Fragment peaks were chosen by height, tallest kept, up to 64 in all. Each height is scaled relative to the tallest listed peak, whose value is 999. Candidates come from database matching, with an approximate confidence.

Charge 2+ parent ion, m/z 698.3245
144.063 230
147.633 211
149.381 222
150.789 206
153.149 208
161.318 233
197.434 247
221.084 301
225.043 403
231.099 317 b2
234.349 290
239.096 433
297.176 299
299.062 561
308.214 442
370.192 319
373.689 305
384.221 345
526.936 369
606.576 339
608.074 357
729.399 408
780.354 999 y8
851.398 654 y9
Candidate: TENSLASGEASAMK
ID confidence: uncertain, 60%
Other contenders: none close

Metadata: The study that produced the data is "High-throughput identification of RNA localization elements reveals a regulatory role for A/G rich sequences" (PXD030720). The sample analysed here came from Mus musculus. Sample details: material: RNA pull-down eluate from differentiated neuronal cell lysate; extract: desthiobiotinylated RNA affinity purification. Digestion was done with trypsin. Instrument | Q Exactive HF. Multiply charged fragments may be listed at their singly charged m/z, since the data were charge-deconvoluted.